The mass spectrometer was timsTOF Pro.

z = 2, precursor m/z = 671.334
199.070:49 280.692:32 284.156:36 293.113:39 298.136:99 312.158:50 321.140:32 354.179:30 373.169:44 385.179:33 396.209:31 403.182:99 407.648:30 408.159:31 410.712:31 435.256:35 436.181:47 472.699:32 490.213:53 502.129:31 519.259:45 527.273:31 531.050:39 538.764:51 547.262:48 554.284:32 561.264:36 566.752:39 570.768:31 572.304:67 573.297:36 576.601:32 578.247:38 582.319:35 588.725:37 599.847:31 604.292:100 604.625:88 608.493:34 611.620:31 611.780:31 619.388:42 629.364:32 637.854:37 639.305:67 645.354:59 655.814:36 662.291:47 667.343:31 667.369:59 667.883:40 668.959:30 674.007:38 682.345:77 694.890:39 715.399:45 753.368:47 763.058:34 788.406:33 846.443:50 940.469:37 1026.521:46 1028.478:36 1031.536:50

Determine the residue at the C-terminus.
The residue is tyrosine (Y).

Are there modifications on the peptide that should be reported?
None to report.

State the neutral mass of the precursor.
1340.653 Da. Working: subtract the proton mass 1.00728 from the m/z, then multiply by 2.

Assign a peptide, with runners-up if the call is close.
DTVSSVAKTAAEY [0.99]

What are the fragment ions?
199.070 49 b2-H2O
280.692 32 ?
284.156 36 ?
293.113 39 y2-H2O
298.136 99 b3-H2O
312.158 50 ?
321.140 32 ?
354.179 30 ?
373.169 44 TAAE internal
385.179 33 b4-H2O
396.209 31 ?
403.182 99 b4
407.648 30 ?
408.159 31 ?
410.712 31 ?
435.256 35 ?
436.181 47 ?
472.699 32 ?
490.213 53 b5
502.129 31 ?
519.259 45 ?
527.273 31 ?
531.050 39 ?
538.764 51 ?
547.262 48 ?
554.284 32 y11-H2O++
561.264 36 ?
566.752 39 ?
570.768 31 ?
572.304 67 ?
573.297 36 ?
576.601 32 ?
578.247 38 ?
582.319 35 ?
588.725 37 ?
599.847 31 ?
604.292 100 ?
604.625 88 ?
608.493 34 ?
611.620 31 ?
611.780 31 ?
619.388 42 ?
629.364 32 ?
637.854 37 ?
639.305 67 ?
645.354 59 ?
655.814 36 ?
662.291 47 ?
667.343 31 ?
667.369 59 ?
667.883 40 ?
668.959 30 ?
674.007 38 ?
682.345 77 y6
694.890 39 ?
715.399 45 ?
753.368 47 y7
763.058 34 ?
788.406 33 b8
846.443 50 ?
940.469 37 ?
1026.521 46 y10
1028.478 36 ?
1031.536 50 b11